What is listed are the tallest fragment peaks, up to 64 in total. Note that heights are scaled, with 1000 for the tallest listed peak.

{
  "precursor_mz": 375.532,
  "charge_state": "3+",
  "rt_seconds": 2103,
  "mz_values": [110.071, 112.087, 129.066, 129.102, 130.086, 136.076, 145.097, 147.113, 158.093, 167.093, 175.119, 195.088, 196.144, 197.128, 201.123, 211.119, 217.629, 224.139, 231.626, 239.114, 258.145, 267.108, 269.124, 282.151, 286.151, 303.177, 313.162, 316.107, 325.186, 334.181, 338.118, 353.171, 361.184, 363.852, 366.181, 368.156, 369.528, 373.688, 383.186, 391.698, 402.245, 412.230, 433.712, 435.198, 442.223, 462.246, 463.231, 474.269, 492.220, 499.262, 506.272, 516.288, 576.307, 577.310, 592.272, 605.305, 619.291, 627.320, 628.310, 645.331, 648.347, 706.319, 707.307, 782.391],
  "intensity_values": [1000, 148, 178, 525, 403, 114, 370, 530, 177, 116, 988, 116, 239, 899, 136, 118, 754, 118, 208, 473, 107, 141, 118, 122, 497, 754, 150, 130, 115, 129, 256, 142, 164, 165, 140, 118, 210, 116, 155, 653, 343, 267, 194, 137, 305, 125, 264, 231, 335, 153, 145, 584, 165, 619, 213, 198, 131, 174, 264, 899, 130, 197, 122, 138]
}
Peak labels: 175.119 y1; 303.177 y2; 402.245 y3; 516.288 y4; 645.331 y5; 782.391 y6; 391.698 y6++; 442.223 y7++; 158.093 y1-NH3; 286.151 y2-NH3; 499.262 y4-NH3; 627.320 y5-H2O; 628.310 y5-NH3; 383.186 y6-NH3++; 433.712 y7-NH3++; 224.139 b2-H2O; 325.186 b3-H2O; 462.246 b4-H2O; 463.231 b4-NH3; 231.626 b4-H2O++; 592.272 b5-NH3; 706.319 b6-NH3; 353.171 b6-H2O++; 369.528 precursor-H2O+++; 211.119 int TH-CO; 239.114 int TH; 267.108 int HE; 368.156 int THE; 110.071 imm(H); 112.087 imm(R-NH3)
ID: QLTHENVQR
Confidence: 99%
Modifications: none
Monoisotopic mass: 1123.5734 Da
Explained intensity: 54%
Cleavages seen: 7 of 8
Protein: Splicing factor 3A subunit 3 (Sf3a3, Q9D554)
Organism: Mus musculus

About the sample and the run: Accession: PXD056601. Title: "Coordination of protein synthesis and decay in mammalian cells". This sample is of Mus musculus origin. The digest was prepared with trypsin. Instrument = Orbitrap Exploris 480; fragmentation = HCD.